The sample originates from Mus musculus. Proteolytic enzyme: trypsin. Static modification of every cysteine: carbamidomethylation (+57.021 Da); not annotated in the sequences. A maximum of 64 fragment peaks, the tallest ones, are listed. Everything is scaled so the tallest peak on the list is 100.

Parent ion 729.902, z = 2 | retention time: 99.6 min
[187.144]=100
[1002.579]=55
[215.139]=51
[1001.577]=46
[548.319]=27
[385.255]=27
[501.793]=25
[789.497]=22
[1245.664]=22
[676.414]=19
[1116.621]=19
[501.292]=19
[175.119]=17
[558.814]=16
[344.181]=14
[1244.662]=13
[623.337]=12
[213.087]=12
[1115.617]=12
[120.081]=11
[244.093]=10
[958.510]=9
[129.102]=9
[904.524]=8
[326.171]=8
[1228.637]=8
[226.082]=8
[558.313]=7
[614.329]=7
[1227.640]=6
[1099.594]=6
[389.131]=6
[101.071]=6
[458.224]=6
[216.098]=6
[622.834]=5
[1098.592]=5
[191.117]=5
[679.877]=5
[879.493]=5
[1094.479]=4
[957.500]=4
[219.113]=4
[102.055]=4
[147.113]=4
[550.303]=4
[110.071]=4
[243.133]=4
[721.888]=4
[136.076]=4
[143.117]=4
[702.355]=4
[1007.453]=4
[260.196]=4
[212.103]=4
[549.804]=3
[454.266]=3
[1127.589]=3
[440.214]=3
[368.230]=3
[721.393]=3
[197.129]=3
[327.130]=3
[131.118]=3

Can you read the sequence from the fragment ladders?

The precursor, m/z 729.902 with charge state 2+, has neutral mass 1457.789 Da.

From the C-terminus, the y series, with water plus one proton (19.018) as its origin:
y1 175.119: +156.101 = R
y3 385.255: +210.136 = a gap that could be L/I + P
y4 548.319: +163.064 = Y
y5 676.414: +128.095 = K
y6 789.497: +113.083 = L/I
y7 904.524: +115.027 = D
y8 1001.577: +97.053 = P
y9 1115.617: +114.040 = N
y10 1244.662: +129.045 = E
How far from the last y ion to MH+? 214.13 = a gap that could be L/I + T

Reading the b ions from the N-terminus, with a proton (1.007) as the start:
b2 215.139: +214.132 = a gap that could be L/I + T
b3 344.181: +129.042 = E
b4 458.224: +114.043 = N

So far the sequence reads <214.132>ENPDLKY<210.136>R, with masses in place of the unread parts. Any L could be I.

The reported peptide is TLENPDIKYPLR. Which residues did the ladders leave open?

TL weighs 214.132, for the gap of 214.132.
PL weighs 210.137, for the gap of 210.136.
Calculated mass 1457.788 Da; observed 1457.789 Da.

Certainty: confident, 99%
Fragment ions: {"Imm-E": 102.06, "Imm-Y": 136.08, "y1": 175.12, "a2": 187.14, "b2-H2O": 197.13, "internal-NP": 212.10, "internal-PD": 213.09, "b2": 215.14, "internal-EN-CO": 216.10, "internal-EN-H2O": 226.08, "internal-LE": 243.13, "internal-EN": 244.09, "b3-H2O": 326.17, "internal-NPD": 327.13, "b3": 344.18, "y3-NH3": 368.23, "y3": 385.26, "b4-H2O": 440.21, "internal-PDIK": 454.27, "b4": 458.22, "y8 2+": 501.29, "y4": 548.32, "y9-NH3 2+": 549.80, "y9-NH3 2+ 13C": 550.30, "y9 2+": 558.31, "y10 2+": 622.83, "y5": 676.41, "p-NH3 2+": 721.39, "p-NH3 2+ 13C": 721.89, "y6": 789.50, "y7": 904.52, "y8": 1001.58, "y8 13C": 1002.58, "y9-NH3": 1098.59, "y9-NH3 13C": 1099.59, "y9": 1115.62, "y10-NH3": 1227.64, "y10-NH3 13C": 1228.64, "y10": 1244.66}